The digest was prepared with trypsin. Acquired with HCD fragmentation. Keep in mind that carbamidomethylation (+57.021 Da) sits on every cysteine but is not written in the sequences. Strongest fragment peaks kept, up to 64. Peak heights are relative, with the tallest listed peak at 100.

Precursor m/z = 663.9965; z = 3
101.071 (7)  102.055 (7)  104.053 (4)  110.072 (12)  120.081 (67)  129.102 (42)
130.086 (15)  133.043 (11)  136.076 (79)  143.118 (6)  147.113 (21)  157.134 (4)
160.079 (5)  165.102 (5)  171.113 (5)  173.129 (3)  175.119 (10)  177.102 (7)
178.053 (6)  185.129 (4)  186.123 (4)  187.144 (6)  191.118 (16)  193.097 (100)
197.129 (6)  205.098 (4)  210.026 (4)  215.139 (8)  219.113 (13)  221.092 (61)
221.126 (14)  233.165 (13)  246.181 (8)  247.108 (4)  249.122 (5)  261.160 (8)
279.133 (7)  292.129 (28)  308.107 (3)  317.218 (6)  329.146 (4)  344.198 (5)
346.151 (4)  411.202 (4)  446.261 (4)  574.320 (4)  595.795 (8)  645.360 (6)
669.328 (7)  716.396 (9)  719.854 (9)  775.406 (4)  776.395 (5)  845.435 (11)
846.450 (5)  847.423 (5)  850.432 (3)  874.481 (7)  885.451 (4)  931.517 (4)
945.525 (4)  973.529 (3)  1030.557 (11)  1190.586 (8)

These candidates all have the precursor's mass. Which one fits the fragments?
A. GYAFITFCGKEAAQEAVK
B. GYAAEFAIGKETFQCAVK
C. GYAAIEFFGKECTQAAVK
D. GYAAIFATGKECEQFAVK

It is A, GYAFITFCGKEAAQEAVK. How many b and y ions does each candidate match? 18 for A, 6 for B, 6 for C and 6 for D.

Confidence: near certain, 99%
Annotated peaks: Imm-Q at 101.071; Imm-E at 102.055; Imm-F at 120.081; y1-H2O at 129.102; y1-NH3 at 130.086; Imm-C(cam) at 133.043; Imm-Y at 136.076; int AV-CO at 143.118; y1 at 147.113; int AV at 171.113; int GK at 186.123; int IT-CO at 187.144; int AF-CO at 191.118; a2 at 193.097; int IT-H2O at 197.129; int IT at 215.139; int AF at 219.113; b2 at 221.092; int TF-CO at 221.126; int FI-CO at 233.165; y2 at 246.181; int TF at 249.122; int FI at 261.160; b3 at 292.129; int FC at 308.107; y3 at 317.218; int AQE at 329.146; y4 at 446.261; y5 at 574.320; y11 2+ at 595.795; y6 at 645.360; y12 2+ at 669.328; y7 at 716.396; y13 2+ at 719.854; y14 2+ at 776.395; y8 at 845.435; y16 2+ at 885.451; y9 at 973.529; y10 at 1030.557; y11 at 1190.586